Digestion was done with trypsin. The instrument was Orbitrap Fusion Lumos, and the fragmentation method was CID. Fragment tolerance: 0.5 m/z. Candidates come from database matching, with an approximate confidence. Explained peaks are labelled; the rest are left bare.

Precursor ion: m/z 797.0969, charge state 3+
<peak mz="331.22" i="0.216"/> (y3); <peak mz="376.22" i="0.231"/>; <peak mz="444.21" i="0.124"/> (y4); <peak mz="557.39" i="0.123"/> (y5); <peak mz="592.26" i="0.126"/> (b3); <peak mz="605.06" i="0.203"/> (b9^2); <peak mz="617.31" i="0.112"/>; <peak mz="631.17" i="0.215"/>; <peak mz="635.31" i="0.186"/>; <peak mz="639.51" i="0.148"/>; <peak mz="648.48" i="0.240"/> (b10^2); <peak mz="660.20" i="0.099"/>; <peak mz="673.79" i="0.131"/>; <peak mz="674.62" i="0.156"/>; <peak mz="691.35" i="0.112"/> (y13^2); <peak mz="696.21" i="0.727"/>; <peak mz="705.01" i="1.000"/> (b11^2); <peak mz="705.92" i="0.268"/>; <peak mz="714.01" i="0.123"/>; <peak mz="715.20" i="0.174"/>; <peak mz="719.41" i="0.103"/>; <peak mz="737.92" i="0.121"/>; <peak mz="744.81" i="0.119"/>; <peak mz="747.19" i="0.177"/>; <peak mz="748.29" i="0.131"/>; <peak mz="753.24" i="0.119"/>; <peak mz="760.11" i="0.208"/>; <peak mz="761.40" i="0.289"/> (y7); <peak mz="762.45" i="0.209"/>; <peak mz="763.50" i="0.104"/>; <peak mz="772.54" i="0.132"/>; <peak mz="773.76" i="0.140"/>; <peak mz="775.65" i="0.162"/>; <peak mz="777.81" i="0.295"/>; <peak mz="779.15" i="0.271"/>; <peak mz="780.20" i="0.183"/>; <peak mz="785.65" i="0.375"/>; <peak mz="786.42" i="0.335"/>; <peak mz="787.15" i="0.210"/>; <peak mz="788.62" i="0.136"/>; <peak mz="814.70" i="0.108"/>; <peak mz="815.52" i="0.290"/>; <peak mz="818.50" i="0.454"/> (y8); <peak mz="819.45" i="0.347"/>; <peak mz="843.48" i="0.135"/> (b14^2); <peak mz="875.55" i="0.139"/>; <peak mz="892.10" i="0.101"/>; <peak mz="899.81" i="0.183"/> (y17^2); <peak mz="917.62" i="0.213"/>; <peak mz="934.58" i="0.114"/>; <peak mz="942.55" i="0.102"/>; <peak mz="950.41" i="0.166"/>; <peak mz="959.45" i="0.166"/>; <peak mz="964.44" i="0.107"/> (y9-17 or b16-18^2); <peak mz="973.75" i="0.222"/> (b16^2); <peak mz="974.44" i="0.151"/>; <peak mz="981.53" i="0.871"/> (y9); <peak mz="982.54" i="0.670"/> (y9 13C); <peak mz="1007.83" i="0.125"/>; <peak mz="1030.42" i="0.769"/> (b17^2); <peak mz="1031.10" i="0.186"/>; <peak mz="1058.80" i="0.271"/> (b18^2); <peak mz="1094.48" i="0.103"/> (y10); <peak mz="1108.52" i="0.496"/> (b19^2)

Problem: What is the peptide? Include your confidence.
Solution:
  SFK[TMT6plex]PDFGAESIYGGFLLGVR - 99%